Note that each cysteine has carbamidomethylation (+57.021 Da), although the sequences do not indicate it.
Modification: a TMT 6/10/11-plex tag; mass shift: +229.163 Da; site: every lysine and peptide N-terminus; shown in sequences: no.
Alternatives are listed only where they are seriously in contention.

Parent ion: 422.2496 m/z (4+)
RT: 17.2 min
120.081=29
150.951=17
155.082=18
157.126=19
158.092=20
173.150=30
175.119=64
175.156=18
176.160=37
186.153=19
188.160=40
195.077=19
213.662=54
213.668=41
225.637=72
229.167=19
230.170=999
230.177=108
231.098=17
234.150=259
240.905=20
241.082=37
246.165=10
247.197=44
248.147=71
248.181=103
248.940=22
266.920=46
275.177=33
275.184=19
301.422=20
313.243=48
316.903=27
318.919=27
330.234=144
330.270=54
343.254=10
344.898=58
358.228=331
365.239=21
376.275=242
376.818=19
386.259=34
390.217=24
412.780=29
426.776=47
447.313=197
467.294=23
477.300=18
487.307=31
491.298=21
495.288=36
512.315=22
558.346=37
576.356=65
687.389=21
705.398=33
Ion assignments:
- y1 +K, 376.275
- y2 +A, 447.313
- y3 +E, 576.356
- y4 +E, 705.398
- b1 +Q, 358.228
- b2 +H, 495.288
- b2(2+), 248.147
- b3(2+) +K, 426.776
- b4(2+) +E, 491.298
- y3-H2O, 558.346
- y4-H2O, 687.389
- a1, 330.234
- a2, 467.294
- tag ion, 230.170
Suggested sequence: QHKEEEAK (99%)
Calculated monoisotopic mass: 1684.9717 Da | Share of listed intensity explained: 57% | Cleavages seen: 7 of 7 | Taxon: Mus musculus

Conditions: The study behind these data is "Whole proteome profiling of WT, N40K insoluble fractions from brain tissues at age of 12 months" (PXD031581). Sample source (organism): Mus musculus. The sample: run type: fraction series; material: hippocampus; time: 12 months of age; extract: RIPA-insoluble fraction (8 M urea, 2% SDS); tmt mix: wild type and N40K transgenic; fraction: 33. Protease: trypsin. Instrument and fragmentation method: Q Exactive HF, HCD.